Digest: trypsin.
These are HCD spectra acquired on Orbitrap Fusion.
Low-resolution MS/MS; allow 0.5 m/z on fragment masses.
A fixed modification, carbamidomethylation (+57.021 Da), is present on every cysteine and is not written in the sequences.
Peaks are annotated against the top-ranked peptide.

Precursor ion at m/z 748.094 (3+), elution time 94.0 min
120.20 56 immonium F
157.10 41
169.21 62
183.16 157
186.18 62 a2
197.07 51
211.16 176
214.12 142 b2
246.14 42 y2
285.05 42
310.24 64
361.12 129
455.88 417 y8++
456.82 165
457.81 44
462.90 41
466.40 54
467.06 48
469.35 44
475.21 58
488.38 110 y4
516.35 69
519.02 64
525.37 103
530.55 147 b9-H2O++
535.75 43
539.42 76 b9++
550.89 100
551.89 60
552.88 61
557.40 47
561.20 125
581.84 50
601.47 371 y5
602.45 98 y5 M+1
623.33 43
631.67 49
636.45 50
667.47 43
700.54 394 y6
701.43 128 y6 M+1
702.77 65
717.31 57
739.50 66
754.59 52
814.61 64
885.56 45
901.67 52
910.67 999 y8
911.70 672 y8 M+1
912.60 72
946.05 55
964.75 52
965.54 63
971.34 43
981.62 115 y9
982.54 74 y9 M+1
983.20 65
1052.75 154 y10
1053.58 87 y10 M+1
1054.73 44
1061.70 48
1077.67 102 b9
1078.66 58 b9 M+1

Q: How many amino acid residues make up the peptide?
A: Residues: 20.

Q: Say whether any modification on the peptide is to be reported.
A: Modifications to report: none.

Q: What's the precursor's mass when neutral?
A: Take the m/z, subtract 1.00728, multiply what remains by 3, and you get 2241.260 Da.

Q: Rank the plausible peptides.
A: VNFLCKDSILAAPLVIEIAR
Confidence: 99%

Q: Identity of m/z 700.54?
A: The m/z 700.54 peak is y6, meaning the last 6 residues (VIEIAR), charge 1+.

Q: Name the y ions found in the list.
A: y2, y4, y5, y6, y8, y9 and y10.

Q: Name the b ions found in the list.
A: b2 and b9.